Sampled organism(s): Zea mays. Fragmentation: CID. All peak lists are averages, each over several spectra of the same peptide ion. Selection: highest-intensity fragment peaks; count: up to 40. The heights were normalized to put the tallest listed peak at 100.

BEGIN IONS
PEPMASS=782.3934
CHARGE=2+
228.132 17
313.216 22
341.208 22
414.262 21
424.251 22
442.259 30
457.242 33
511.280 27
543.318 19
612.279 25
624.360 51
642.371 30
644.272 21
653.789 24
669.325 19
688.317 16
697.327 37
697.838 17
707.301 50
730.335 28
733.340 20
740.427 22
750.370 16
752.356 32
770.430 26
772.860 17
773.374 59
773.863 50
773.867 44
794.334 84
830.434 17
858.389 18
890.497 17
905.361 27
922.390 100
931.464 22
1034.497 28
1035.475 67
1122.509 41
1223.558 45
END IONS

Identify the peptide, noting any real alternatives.
AVGLTSLQSGM(+15.99)DNVR
Assignment confidence: 99%
Alternative assignments: -

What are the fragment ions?
y8 922.390; y7 794.334; y9 1035.475; precursor-H2O^2+ 773.374; b7-H2O 624.360; y6 707.301; precursor-H2O^2+ isotope 773.863; y11 1223.558; precursor-NH3^2+ 773.867; y10 1122.509; y13^2+ 697.327; b7 642.371; b5 442.259; y7-CH4SO 730.335; y8-NH3 905.361; b6-H2O 511.280; b8 770.430; y11^2+ 612.279; b4 341.208; a4 313.216; b5-H2O 424.251; a5 414.262; y8-CH4SO 858.389; y13^2+ isotope 697.838; b3 228.132; y13-H2O^2+ 688.317

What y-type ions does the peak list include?
y6, y7, y8, y9, y10, y11 and y13.

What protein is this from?
Ferredoxin--nitrite reductase, chloroplastic (NIR, P17847), residues 170 to 184.

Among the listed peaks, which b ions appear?
b3, b4, b5, b7 and b8.